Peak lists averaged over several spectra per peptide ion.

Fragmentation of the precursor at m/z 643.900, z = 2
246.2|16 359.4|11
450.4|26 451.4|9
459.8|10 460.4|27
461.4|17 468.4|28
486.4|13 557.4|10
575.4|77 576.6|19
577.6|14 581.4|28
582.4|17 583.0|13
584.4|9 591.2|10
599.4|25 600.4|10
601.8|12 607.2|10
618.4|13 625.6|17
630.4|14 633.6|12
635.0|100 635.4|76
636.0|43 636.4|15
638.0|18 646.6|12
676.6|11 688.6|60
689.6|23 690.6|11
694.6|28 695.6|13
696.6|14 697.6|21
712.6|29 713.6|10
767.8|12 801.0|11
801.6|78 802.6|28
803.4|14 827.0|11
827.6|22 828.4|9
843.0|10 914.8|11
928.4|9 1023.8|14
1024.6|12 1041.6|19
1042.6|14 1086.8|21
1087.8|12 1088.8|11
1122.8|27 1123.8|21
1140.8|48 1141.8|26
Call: SIATLLLDTLVK, 99%
Modifications: none; Chemical formula: C59H107N13O18; Matched intensity: 61%; Cleavages seen: 9 of 11
Fragment annotation:
- y2, 246.2
- y3, 359.4
- y4, 460.4
- b5-H2O, 468.4
- b5, 486.4
- y5-H2O, 557.4
- y5, 575.4
- y5+i, 576.6
- b6-H2O, 581.4
- b6, 599.4
- b6+i, 600.4
- prec-H2O(2+), 635.0
- y6, 688.6
- y6+i, 689.6
- b7-H2O, 694.6
- b7-H2O+i, 695.6
- b7, 712.6
- b7+i, 713.6
- y7, 801.6
- y7+i, 802.6
- b8, 827.6
- b8+i, 828.4
- y8, 914.8
- b10-H2O, 1023.8
- y10, 1086.8
- y10+i, 1087.8
- b11-H2O, 1122.8
- b11-H2O+i, 1123.8
- b11, 1140.8
- b11+i, 1141.8

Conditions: The analysed material came from Danio rerio. Fragmentation technique: CID. Fragment tolerance: 0.5 m/z.